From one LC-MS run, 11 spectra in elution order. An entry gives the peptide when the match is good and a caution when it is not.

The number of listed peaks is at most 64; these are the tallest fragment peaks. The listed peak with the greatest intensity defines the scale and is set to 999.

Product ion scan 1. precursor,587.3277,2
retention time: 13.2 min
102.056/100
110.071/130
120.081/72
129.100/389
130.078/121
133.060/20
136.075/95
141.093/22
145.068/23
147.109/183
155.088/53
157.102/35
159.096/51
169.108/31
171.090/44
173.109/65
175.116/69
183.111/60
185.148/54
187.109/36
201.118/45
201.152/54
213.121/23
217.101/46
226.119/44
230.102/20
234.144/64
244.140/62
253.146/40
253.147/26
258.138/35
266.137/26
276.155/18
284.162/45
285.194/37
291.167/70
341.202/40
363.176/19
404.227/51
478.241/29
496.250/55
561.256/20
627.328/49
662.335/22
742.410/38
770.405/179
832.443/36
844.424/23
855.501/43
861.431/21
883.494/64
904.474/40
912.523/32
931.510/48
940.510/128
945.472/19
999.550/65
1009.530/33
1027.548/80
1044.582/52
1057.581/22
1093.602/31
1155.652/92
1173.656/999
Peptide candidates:
#1 LRIEEELGSK 90%
Precursor mass error: +0.6 ppm; Explained intensity: 42%
Ions assigned:
1173.656 → parent
770.405 → b6
940.510 → b8
102.056 → imm E
1027.548 → b9
291.167 → y3
999.550 → a9
234.144 → y2
883.494 → b7
855.501 → a7
904.474 → y8
742.410 → a6
1009.530 → b9-H2O
912.523 → a8
662.335 → y6

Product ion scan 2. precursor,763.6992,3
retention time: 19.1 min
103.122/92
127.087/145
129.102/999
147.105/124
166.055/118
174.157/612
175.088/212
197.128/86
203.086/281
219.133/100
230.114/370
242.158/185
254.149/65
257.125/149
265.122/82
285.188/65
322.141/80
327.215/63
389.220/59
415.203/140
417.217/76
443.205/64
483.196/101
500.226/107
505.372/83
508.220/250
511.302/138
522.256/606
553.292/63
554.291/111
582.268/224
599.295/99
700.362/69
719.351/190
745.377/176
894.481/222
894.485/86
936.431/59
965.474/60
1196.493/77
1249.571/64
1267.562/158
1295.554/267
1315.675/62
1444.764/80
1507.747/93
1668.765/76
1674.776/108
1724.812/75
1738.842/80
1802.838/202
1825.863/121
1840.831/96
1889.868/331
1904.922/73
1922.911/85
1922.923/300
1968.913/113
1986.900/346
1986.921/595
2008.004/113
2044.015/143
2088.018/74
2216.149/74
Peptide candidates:
#1 AMVPSGASTGIHEALEM(ox)RDGDK with an M+1 precursor 50%
#2 other 50%
Ions assigned:
129.102 → y1-H2O
1986.921 → y19
1889.868 → y18
1922.923 → y19-CH4SO
203.086 → b2
175.088 → a2
1802.838 → y17
1825.863 → y18-CH4SO
1968.913 → y19-H2O
1674.776 → y15
1738.842 → y17-CH4SO
936.431 → y18-H2O^2

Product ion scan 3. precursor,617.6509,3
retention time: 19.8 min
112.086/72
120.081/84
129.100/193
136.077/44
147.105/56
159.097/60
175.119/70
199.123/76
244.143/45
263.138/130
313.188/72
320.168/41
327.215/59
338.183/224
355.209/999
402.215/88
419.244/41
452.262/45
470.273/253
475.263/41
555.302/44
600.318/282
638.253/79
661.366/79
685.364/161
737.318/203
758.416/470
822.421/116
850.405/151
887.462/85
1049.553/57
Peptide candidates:
#1 NEHEQVLIEPSVNSVR with an M+1 precursor 99%
Explained intensity: 28%
Ions assigned:
758.416 → y7
737.318 → b6
850.405 → b7
887.462 → y8
661.366 → y6
638.253 → b5
112.086 → imm R-NH3
175.119 → y1
475.263 → y4

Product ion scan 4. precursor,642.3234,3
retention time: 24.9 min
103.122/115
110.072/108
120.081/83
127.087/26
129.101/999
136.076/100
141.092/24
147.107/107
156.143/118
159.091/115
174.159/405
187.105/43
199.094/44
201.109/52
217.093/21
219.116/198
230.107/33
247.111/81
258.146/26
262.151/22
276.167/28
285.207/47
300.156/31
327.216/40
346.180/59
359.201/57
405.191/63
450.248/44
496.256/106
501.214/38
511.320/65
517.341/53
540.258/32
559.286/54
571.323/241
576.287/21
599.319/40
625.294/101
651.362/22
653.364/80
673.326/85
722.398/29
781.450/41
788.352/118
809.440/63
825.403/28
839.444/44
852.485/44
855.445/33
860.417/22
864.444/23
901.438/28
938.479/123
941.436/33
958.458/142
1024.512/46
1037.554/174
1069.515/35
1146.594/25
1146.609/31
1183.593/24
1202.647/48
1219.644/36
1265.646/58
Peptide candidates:
#1 KEGIPAGWQGLDNGPETR 99%
Precursor mass error: +2.3 ppm; Explained intensity: 16%
Ions assigned:
958.458 → y9
788.352 → y7
159.091 → imm W
673.326 → y6
653.364 → b7
559.286 → y5
1024.512 → b10
839.444 → b8
941.436 → y9-NH3
901.438 → y8
825.403 → b16^2
276.167 → y2
258.146 → b2

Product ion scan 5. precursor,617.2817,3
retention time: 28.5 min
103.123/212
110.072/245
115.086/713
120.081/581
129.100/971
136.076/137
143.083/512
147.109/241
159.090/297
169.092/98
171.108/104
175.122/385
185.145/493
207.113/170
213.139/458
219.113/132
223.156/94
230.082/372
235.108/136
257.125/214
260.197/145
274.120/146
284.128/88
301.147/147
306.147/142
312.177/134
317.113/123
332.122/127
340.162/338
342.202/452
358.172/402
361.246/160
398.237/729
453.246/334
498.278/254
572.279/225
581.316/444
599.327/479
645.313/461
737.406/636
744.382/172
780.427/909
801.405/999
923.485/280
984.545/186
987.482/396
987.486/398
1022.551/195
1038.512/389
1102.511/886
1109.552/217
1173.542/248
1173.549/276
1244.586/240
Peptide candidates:
#1 AANDSFAAN(deam)WGVM(ox)VSHR 99%
Precursor mass error: +1.0 ppm; Explained intensity: 48%
Ions assigned:
801.405 → y7
1102.511 → y9
115.086 → a2
737.406 → y7-CH4SO
120.081 → imm F
143.083 → b2
645.313 → y5
581.316 → y5-CH4SO
987.482 → y8
1038.512 → y9-CH4SO
175.122 → y1
159.090 → imm W
923.485 → y8-CH4SO
1173.549 → y10
498.278 → y4
110.072 → imm H
1244.586 → y11
1109.552 → y10-CH4SO
257.125 → b3
744.382 → y6
306.147 → int SFA
312.177 → y2

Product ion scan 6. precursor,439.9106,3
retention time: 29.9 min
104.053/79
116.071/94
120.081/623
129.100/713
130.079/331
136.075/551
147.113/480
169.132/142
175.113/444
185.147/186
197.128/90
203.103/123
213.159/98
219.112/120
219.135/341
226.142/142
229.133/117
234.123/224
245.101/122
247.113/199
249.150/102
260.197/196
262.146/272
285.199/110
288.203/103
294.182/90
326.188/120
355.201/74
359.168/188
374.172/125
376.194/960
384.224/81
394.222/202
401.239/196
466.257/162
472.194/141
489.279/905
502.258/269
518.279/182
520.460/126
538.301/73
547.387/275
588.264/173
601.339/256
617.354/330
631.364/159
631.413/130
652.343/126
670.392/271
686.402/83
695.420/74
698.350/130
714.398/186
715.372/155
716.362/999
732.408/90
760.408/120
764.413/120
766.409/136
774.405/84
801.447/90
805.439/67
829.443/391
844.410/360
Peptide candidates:
#1 KPEFVDIINSR 99%
Precursor mass error: +0.8 ppm; Explained intensity: 37%
Ions assigned:
716.362 → b6
376.194 → y3
489.279 → y4
120.081 → imm F
829.443 → b7
262.146 → y2
502.258 → b4
601.339 → b5
359.168 → y3-NH3
588.264 → int PEFVD
698.350 → b6-H2O
374.172 → int PEF
801.447 → a7
355.201 → b3

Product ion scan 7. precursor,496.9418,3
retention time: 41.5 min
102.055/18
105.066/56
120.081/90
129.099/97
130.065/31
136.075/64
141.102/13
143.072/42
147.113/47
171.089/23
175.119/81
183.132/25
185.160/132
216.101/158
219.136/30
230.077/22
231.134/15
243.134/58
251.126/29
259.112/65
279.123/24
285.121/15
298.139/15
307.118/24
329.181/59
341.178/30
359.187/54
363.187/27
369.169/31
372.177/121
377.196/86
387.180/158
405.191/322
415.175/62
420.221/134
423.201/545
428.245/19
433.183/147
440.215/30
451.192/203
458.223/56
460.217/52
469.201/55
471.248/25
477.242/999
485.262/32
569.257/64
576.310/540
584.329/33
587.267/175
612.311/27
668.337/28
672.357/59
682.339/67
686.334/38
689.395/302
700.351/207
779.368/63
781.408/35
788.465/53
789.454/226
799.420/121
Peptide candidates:
#1 SQIEEIVLVGGSTR with an M+1 precursor 99%
Explained intensity: 51%
Ions assigned:
477.242 → y5
576.310 → y6
689.395 → y7
700.351 → b6
587.267 → b5
420.221 → y4
799.420 → b7
372.177 → int IEE
175.119 → y1
682.339 → b6-H2O
569.257 → b5-H2O
329.181 → b3
672.357 → a6
243.134 → int IE
458.223 → b4
788.465 → y8
460.217 → y5-NH3
781.408 → b7-H2O
485.262 → int IEEI
440.215 → b4-H2O
471.248 → int EEIV
102.055 → imm E

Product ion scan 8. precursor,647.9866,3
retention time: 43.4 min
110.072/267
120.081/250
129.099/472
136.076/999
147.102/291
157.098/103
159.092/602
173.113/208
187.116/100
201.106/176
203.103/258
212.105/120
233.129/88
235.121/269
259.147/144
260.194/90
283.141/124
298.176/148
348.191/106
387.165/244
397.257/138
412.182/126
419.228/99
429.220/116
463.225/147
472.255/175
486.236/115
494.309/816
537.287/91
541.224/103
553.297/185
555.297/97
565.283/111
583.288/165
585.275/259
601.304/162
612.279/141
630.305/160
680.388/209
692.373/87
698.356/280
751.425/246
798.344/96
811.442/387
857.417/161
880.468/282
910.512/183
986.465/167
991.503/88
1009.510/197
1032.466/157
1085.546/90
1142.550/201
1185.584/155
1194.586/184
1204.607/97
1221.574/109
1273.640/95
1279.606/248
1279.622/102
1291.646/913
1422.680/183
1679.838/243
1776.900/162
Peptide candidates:
#1 YGPSLMPGGAEEAWPHIK with an M+2 precursor 99%
Explained intensity: 49%
Ions assigned:
136.076 → imm Y
1291.646 → y12
494.309 → y4
159.092 → imm W
880.468 → y7
235.121 → int PH
110.072 → imm H
751.425 → y6
387.165 → b4-H2O
680.388 → y5
1009.510 → y8
1194.586 → y11
1422.680 → y13
583.288 → int PSLMPG
298.176 → int PSL
397.257 → y3
412.182 → int PGGAE
283.141 → int PGGA
212.105 → int PGG
429.220 → int PSLM
541.224 → int PGGAEE
1273.640 → y12-H2O
260.194 → y2
991.503 → y8-H2O

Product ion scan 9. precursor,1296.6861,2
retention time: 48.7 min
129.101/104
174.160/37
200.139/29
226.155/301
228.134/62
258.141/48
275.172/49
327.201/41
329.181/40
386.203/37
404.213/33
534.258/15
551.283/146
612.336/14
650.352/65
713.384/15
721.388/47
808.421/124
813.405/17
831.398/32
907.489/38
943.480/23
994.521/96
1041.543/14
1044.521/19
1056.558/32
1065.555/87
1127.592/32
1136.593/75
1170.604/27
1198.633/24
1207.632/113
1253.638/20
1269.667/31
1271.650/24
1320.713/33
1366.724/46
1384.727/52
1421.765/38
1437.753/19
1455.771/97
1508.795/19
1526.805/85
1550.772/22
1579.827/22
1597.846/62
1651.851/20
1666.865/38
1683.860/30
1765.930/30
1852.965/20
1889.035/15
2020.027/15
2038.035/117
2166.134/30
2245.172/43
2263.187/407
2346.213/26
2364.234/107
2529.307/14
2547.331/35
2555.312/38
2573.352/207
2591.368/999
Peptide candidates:
#1 NLTPKPTSTTETIAAASVSAVFEQK with an M+1 precursor 99%
Explained intensity: 85%
Ions assigned:
2591.368 → parent
2263.187 → y22
226.155 → int PK
551.283 → y4
808.421 → y7
2038.035 → y20
1207.632 → y12
2364.234 → y23
129.101 → y1-H2O
1455.771 → b14
994.521 → y9
1065.555 → y10
1526.805 → b15
1136.593 → y11
650.352 → y5
228.134 → b2
1597.846 → b16
1384.727 → b13
275.172 → y2
721.388 → y6
1366.724 → b13-H2O
2245.172 → y22-H2O
327.201 → int TPK
329.181 → b3
907.489 → y8
1666.865 → b17-H2O
1421.765 → y14
386.203 → y3-H2O
404.213 → y3
1320.713 → y13
2166.134 → y21
1765.930 → b18-H2O
200.139 → a2
1170.604 → b11
2346.213 → y23-H2O
1271.650 → b12
1579.827 → b16-H2O
1253.638 → b12-H2O
1852.965 → b19-H2O
1651.851 → y16
1508.795 → b15-H2O
1437.753 → b14-H2O
2020.027 → y20-H2O
534.258 → y4-NH3
612.336 → int PKPTST

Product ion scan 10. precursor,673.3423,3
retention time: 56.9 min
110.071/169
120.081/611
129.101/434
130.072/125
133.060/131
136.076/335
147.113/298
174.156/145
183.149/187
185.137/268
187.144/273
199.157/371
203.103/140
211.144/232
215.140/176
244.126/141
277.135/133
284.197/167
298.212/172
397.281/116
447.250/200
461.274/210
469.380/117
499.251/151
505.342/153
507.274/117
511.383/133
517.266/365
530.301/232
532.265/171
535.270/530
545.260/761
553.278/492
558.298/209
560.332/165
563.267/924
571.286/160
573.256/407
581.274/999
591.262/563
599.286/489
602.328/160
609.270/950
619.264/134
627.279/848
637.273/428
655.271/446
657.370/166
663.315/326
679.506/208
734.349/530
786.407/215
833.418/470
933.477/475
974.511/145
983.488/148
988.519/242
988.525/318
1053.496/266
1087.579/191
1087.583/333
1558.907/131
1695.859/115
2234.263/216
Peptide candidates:
#1 LLGAPSEGGSNVFEVTYFK with an M+3 precursor 80%
#2 LLGAPSEGGSN(deam)VFEVTYFK with an M+2 precursor 5%
Ions assigned (first sequence):
120.081 → imm F
933.477 → y7
136.076 → imm Y
147.113 → y1
786.407 → y6
558.298 → y4
284.197 → b3
657.370 → y5
983.488 → b11

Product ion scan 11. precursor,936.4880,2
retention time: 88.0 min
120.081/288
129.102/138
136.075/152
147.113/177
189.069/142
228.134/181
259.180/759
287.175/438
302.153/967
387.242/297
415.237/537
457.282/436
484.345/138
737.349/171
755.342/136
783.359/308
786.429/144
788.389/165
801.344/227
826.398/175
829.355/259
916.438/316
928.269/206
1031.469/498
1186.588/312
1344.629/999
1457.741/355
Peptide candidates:
#1 MGIIIGTGVNGAYYESVK 90%
Precursor mass error: +6.2 ppm; Explained intensity: 51%
Ions assigned:
1344.629 → y13
302.153 → b3
415.237 → b4
1457.741 → y14
916.438 → y8
1186.588 → y11
387.242 → a4
147.113 → y1
788.389 → y6
136.075 → imm Y
189.069 → b2
129.102 → y1-H2O

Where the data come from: Digestion protease: trypsin.